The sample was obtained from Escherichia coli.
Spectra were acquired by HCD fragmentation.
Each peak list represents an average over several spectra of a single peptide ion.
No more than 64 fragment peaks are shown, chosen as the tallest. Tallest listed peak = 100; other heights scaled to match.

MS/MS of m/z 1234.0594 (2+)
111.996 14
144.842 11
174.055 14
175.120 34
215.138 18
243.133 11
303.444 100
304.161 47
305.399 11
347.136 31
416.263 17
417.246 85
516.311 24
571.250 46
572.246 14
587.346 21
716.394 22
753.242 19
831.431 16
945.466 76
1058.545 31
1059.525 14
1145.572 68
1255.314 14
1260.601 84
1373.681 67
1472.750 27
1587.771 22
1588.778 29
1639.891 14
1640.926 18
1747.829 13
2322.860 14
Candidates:
* ELAGW(diox)MC(cam)DVLDSINDEAVIER, probability 0.95
Chemical formula: C103H163N27O39S2; Bonds covered: 16 of 20; Organism: Escherichia coli; Residues the ladder does not order: E1-L2, A3-M6
Identified fragments:
417.246 y3
1260.601 y11
945.466 y8
1145.572 y10
1373.681 y12
304.161 y2
571.250 b5-H2O
175.120 y1
347.136 int(AGW(diox))
1058.545 y9
1588.778 y14 iso1
1472.750 y13
516.311 y4
716.394 y6
1587.771 y14
587.346 y5
215.138 a2
831.431 y7
572.246 b5-H2O iso1
1747.829 y15
243.133 b2